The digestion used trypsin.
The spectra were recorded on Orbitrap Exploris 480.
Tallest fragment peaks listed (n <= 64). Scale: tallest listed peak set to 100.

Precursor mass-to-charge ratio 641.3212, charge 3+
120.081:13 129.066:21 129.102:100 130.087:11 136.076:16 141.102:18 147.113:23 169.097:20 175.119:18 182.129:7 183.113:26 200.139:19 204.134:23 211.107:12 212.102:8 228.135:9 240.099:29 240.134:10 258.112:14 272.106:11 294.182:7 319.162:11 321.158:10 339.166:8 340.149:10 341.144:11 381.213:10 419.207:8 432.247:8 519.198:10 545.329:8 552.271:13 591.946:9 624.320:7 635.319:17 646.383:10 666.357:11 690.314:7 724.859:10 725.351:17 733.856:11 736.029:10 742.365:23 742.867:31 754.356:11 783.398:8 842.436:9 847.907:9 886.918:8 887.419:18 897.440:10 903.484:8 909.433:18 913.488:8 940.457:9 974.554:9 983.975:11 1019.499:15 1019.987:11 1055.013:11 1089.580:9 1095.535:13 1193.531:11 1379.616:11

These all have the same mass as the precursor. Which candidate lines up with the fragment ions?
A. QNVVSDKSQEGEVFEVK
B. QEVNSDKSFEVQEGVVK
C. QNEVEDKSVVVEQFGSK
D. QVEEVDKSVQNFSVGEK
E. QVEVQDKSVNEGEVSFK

Final answer: E, QVEVQDKSVNEGEVSFK. Matched fragment ions of the b and y series: 2 for A, 4 for B, 3 for C, 7 for D and 10 for E.

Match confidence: very high, 99%
Annotation: y1-H2O 129.102, y1 147.113, a2 200.139, y8 909.433, y13-NH3++ 725.351, prec-H2O+++ 635.319, imm F 120.081, y10 1095.535, b2-NH3 211.107, y13++ 733.856, y1-NH3 130.087, b3-NH3 340.149, y3 381.213, y13-H2O++ 724.859, y16++ 897.440, b2 228.135, y15++ 847.907, b3-H2O 339.166, y14++ 783.398, y2 294.182